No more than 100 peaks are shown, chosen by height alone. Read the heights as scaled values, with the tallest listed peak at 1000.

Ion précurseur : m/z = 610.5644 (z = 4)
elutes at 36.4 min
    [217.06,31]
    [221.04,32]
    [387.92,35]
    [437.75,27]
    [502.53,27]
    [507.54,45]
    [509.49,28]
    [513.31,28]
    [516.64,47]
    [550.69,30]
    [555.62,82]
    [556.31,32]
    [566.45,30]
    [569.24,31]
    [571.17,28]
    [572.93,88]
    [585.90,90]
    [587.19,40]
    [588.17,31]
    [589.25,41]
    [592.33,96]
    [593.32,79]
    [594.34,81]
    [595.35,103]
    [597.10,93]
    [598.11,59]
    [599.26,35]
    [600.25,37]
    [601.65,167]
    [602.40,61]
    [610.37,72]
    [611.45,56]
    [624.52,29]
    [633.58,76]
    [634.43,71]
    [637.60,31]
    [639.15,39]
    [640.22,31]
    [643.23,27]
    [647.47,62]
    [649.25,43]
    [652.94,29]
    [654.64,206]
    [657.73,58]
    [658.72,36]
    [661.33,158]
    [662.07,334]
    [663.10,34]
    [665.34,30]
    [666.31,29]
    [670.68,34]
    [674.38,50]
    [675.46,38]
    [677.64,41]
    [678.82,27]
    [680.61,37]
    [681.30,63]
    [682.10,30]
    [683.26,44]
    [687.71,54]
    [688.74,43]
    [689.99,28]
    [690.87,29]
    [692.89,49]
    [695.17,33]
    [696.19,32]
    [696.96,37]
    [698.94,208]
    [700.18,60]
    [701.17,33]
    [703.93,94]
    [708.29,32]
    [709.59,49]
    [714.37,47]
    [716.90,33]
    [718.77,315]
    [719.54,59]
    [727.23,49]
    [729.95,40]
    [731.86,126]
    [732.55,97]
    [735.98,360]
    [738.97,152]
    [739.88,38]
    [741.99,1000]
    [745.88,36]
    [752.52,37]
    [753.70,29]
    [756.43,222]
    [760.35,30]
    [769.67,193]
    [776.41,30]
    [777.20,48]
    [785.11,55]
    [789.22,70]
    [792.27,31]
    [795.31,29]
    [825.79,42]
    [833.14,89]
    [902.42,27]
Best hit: SEENSNKLTEYIQELGTKVEK - 0.99
Mods: none
Molecular formula: C104H171N27O40
Explained intensity: 37%
Backbone bonds with an ion: 6 of 20
From protein: Protein P97-copy 2 (MHP7448_0108, Q4A8Q6)
Position in protein: 934-954
Taxon: Mesomycoplasma hyopneumoniae
Neutral mass: 2438.228 Da
Stretches of unproven order: S1-E2, N4-L8, I12-K21
Assignments: 217.06 [b2]; 572.93 [y10^2]; 654.64 [y11^2]; 661.33 [y6 or b6]; 698.94 [y18^3]; 718.77 [y12^2]; 735.98 [y19-18^3]; 741.99 [y19^3]; 756.43 [y7-18]; 769.67 [y13^2]; 902.42 [b8]

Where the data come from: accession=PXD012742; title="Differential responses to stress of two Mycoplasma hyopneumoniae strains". Species in the dataset: Mesomycoplasma hyopneumoniae J and Mesomycoplasma hyopneumoniae 7448. Sample conditions: strain: 7448; treatment: control (no stress). Peptides were produced with trypsin as the protease. Precursors were fragmented using CID; instrument: LTQ Orbitrap Elite. Fragment masses are of low resolution, good to about 0.5 m/z.